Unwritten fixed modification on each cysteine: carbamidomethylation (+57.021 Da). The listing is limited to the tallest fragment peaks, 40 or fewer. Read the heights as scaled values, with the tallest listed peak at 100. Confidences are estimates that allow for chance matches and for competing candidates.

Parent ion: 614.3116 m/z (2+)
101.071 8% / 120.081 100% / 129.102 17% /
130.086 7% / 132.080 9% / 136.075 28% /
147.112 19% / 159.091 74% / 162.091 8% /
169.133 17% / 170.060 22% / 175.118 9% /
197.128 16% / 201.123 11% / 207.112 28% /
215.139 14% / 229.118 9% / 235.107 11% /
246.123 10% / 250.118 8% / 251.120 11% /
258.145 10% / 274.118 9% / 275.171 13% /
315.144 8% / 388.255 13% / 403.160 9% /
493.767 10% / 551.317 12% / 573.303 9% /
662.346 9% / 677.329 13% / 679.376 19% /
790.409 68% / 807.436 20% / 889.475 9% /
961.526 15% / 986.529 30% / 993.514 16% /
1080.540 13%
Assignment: FSWQQYLQK
Assignment confidence: high
Competing matches: n/a
Chemical formula: C59H82N14O15
Calculated monoisotopic mass: 1226.6084 Da
Error: +0.2 ppm
Bond coverage: 8 of 8
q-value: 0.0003
Protein match: Uncharacterized protein LOC116292049 (LOC116292049, A0A6P8HR37)
Matched peaks:
147.112  y1 +K
275.171  y2 +Q
388.255  y3 +L
551.317  y4 +Y
679.376  y5 +Q
807.436  y6 +Q
993.514  y7 +W
1080.540  y8 +S
235.107  b2 +FS
129.102  y1-H2O
130.086  y1-NH3
258.145  y2-NH3
662.346  y5-NH3
790.409  y6-NH3
207.112  a2
246.123  internal SW-CO
274.118  internal SW
315.144  internal WQ
101.071  Q immonium
120.081  F immonium
136.075  Y immonium
159.091  W immonium

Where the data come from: Taxonomy: Actinia fragacea. Digested with trypsin. Tandem mass spectra were obtained on Q Exactive HF.